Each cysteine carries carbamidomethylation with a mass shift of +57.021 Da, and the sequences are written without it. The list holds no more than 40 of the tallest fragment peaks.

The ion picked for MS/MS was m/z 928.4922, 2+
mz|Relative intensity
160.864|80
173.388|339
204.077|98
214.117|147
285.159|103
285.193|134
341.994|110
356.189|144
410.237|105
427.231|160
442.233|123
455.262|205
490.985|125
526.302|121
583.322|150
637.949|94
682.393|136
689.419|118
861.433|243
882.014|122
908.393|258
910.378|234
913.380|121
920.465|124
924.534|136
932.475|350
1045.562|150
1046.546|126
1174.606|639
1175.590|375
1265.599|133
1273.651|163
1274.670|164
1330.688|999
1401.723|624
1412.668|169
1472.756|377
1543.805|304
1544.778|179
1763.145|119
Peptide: VGGVAAAGVELASVEELER (secure, 99%)
PTMs: none; Chemical formula: C79H134N22O29; Monoisotopic mass: 1854.9687 Da; Intensity explained: 55%; Bond coverage: 10 of 18; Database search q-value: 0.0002; Protein match: UDP-N-acetylenolpyruvoylglucosamine reductase (murB, A0A0D8FWK6); Residues: 33-51; Taxon: Ferrimicrobium acidiphilum; Residues the ladder does not order: V1-G3, S13-R19
Interpreted peaks:
1330.69  y12
1174.61  y10
1401.72  y13
1472.76  y14
932.48  y8
1543.81  y15
861.43  y7
455.26  b6
1273.65  y11
583.32  b8
1045.56  y9
214.12  b3
682.39  b9
526.30  b7
285.16  internal GGVA

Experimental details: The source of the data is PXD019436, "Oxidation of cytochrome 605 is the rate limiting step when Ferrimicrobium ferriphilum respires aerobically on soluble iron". Biological source: Ferrimicrobium acidiphilum DSM 19497. The sample: run type: fraction series; strain: DSM 19497; material: cells; fraction: basic reverse phase fraction 07. Cleavage enzyme: trypsin. Setup: Orbitrap Fusion, HCD.